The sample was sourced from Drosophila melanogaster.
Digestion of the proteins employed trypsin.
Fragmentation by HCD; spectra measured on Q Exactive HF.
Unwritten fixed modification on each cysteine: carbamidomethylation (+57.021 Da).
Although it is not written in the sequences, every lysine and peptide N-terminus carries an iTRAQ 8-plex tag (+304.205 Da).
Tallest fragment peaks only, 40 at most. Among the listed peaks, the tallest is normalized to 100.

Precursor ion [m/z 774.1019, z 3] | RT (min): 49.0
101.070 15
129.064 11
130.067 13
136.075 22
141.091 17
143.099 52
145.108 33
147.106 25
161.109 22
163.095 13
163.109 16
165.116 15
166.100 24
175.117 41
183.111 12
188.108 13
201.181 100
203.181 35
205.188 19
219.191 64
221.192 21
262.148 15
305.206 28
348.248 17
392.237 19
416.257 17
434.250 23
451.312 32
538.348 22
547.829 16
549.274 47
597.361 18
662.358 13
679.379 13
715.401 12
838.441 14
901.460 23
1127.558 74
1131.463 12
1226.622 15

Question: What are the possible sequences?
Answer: EDLKVPEGELGEQLR 99%

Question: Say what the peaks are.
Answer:
mz,ion
101.07,Imm-Q
175.12,y1
305.21,tag ion
416.26,y3
434.25,b1
547.83,b4++
549.27,b2
597.36,b5++
662.36,b3
715.40,y6
901.46,y8
1127.56,y10
1226.62,y11

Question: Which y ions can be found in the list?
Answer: y1, y3, y6, y8, y10 and y11.

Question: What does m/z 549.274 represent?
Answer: The peak at m/z 549.274 comes from b2, that is, the first 2 residues (ED), charge 1+.